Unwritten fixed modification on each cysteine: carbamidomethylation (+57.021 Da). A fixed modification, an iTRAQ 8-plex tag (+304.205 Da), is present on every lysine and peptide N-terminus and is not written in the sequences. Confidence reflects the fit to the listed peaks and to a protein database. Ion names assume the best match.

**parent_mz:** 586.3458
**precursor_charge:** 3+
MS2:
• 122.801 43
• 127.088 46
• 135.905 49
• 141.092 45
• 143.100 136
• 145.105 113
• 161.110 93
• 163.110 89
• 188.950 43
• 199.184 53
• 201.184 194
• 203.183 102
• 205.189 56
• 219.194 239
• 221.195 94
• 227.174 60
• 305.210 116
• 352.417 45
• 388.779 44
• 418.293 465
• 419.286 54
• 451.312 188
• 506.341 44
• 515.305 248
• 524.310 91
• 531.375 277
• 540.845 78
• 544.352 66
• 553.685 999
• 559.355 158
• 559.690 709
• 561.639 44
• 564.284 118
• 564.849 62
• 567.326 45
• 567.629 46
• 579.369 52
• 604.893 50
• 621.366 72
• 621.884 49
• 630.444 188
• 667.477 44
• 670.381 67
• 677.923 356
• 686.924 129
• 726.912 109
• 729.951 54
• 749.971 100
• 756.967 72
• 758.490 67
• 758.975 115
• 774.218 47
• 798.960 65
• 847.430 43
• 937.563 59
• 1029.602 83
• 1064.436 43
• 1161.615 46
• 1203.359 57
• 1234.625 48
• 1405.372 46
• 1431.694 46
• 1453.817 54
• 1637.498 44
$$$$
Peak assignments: 451.312 y1 +K, 579.369 y2 +Q, 564.284 y7^2+, 670.381 y9^2+ +LV, 418.293 b1 +L, 531.375 b2 +L, 630.444 b3 +V, 506.341 b7^2+, 1029.602 y7-H3PO4, 515.305 y7-H3PO4^2+, 564.849 y8-H3PO4^2+, 1161.615 b8-NH3, 540.845 b8-H3PO4^2+, 553.685 parent-H3PO4^3+, 305.210 intact tag
Suggested sequence: LLVPGARS(ph)QK
Confidence: confident, 99%
Modifications: phosphorylation on S8
Backbone bonds with an ion: 6 of 9
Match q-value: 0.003
Protein match: Uncharacterized protein (PTTT1_LOCUS36933, A0A8J9THV3)

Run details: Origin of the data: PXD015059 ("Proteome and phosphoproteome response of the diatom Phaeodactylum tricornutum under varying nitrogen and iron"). Organism: Phaeodactylum tricornutum. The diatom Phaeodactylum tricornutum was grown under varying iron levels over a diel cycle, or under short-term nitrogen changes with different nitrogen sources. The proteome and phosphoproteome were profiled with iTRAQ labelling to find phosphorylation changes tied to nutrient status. Sample details: material: cells. The peptides come from proteins digested with trypsin. Instrument: LTQ Orbitrap Velos.